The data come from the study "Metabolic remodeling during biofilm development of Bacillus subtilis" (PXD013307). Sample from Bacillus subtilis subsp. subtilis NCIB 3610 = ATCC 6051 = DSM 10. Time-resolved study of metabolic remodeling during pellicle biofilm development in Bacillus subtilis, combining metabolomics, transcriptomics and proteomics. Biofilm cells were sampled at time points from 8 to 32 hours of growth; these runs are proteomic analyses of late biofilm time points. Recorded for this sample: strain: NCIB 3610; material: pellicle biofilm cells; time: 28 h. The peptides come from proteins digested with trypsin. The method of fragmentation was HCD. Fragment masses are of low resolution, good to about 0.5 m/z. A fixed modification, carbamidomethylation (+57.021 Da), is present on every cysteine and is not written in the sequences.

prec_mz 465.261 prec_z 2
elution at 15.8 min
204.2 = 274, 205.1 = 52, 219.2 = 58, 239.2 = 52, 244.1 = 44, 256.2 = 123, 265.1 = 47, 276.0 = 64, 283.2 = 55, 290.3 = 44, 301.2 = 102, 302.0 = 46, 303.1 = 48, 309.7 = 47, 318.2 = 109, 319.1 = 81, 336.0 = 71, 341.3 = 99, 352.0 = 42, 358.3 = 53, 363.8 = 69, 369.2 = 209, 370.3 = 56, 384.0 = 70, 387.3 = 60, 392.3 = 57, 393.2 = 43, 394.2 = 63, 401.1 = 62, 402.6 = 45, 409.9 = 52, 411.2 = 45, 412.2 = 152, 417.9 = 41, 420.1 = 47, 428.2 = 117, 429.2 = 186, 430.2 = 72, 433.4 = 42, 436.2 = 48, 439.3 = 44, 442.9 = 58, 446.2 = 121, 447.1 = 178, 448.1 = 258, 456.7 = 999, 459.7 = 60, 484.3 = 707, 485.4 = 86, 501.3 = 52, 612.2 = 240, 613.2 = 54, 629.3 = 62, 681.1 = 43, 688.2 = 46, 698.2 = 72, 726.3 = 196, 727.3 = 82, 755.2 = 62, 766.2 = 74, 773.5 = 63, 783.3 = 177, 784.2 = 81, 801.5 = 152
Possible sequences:
* RVLDQNGK (prob. 0.99)
Elemental formula: C38H68N14O13 | Monoisotopic mass: 928.5090 Da | Matched intensity: 44% | Bond coverage: 7 of 7 | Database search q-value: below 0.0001 | Source protein: Transcriptional regulator CtsR (ctsR, P37568) | Residues: 15-22 | Precursor neutral mass: 928.507 Da | Order taken from the database: none
Assignments: y2 204.2, y3 318.2, y4 446.2, y7 773.5, b2 256.2, b3 369.2, b4 484.3, b5 612.2, b6 726.3, b7 783.3, y3-NH3 301.2, y4-NH3 429.2, b2-NH3 239.2, a3 341.3, b3+i 370.3, y4-NH3+i 430.2, b4+i 485.4, b5+i 613.2, b6+i 727.3, b7+i 784.2